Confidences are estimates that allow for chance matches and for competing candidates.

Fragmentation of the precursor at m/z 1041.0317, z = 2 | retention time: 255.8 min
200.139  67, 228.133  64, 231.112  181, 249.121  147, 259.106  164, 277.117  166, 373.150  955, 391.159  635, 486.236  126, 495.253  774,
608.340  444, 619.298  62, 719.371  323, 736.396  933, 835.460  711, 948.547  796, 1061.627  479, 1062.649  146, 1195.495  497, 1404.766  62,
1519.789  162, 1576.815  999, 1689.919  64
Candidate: EFNLGDDDLLLVQIGSGFK as its M+1 isotope [90%]
Chemical formula: C94H146N22O31; Monoisotopic mass: 2079.0524 Da; Backbone bonds with an ion: 11 of 18
Assigned peaks:
200.139  67 <internal NL-CO>, 228.133  64 <internal NL>, 231.112  181 <unknown>, 249.121  147 <a2>, 259.106  164 <b2-H2O>, 277.117  166 <b2>, 373.150  955 <b3-H2O>, 391.159  635 <b3>, 486.236  126 <b4-H2O>, 495.253  774 <y5>,
608.340  444 <y6>, 619.298  62 <unknown>, 719.371  323 <y7-NH3>, 736.396  933 <y7>, 835.460  711 <y8>, 948.547  796 <y9>, 1061.627  479 <y10>, 1062.649  146 <unknown>, 1195.495  497 <unknown>, 1404.766  62 <y13>,
1519.789  162 <y14>, 1576.815  999 <y15>, 1689.919  64 <unknown>

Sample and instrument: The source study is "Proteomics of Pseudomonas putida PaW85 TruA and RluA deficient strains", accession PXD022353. In terms of species, the sample is from Pseudomonas putida KT2440. Sample details: strain: PaW85 (KT2440 isogenic); material: whole cells; genotype: rluA deletion; medium: M9 glucose + casamino acids; time: mid-log phase. Protease for the digest: trypsin. The spectra were recorded on LTQ Orbitrap XL.